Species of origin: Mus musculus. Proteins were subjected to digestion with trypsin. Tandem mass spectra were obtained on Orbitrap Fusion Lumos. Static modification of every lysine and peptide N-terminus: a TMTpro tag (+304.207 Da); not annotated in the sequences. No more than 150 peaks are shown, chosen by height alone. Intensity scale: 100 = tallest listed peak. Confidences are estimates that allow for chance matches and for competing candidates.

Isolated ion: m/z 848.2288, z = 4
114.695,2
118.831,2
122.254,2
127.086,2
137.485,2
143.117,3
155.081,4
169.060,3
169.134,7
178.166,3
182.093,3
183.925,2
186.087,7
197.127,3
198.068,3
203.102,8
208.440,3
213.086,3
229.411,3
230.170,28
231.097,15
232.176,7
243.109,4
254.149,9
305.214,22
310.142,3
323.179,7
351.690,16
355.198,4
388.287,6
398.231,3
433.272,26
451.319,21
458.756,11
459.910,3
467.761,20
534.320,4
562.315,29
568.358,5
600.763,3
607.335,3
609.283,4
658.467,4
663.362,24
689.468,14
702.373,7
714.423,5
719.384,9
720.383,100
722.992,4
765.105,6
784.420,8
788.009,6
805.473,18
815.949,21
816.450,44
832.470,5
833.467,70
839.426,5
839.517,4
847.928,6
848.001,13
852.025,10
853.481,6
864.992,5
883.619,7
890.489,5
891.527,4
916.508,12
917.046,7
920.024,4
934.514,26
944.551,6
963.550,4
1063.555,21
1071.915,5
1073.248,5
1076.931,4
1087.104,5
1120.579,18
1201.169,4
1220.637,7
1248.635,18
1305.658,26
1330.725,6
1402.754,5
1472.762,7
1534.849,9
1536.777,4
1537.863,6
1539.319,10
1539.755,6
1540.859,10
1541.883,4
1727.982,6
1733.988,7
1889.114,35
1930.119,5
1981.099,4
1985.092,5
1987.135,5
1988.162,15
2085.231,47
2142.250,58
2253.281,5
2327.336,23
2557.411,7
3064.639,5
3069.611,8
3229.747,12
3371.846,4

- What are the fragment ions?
  127.086 = int. GP-28, 155.081 = int. GP, 169.134 = int. PV-28, 186.087 = int. GQ, 197.127 = int. PV, 203.102 = int. ET-28, 213.086 = int. ET-18, 231.097 = int. ET, 243.109 = int. GQG, 254.149 = int. GPV, 305.214 = cleaved tag, 433.272 = b1, 451.319 = y1, 534.320 = a2, 562.315 = b2, 568.358 = y6^3, 658.467 = y3^2, 663.362 = b3, 702.373 = b4-18, 720.383 = b4, 722.992 = y4^2, 805.473 = a5, 833.467 = b5, 852.025 = y6^2, 883.619 = y2, 916.508 = b6-18, 934.514 = b6, 1063.555 = b7, 1120.579 = b8, 1220.637 = a9, 1248.635 = b9, 1305.658 = b10, 1889.114 = y8, 2085.231 = y10, 2142.250 = y11, 2253.281 = y12-17, 2327.336 = y13, 2557.411 = y15

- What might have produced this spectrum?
  QETGITEGQGPVGEEEEKKK
ID confidence: 99%
Could also be: none in contention

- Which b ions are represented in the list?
  b1, b2, b3, b4, b5, b6, b7, b8, b9 and b10.

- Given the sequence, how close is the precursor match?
  By calculation the m/z is 848.2281, which means an error of +0.9 ppm.

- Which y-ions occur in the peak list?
  y1, y2, y3, y4, y6, y8, y10, y11, y13 and y15.

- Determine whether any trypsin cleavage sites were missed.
  Yes, 2; the enzyme did not cut after K18 and K19.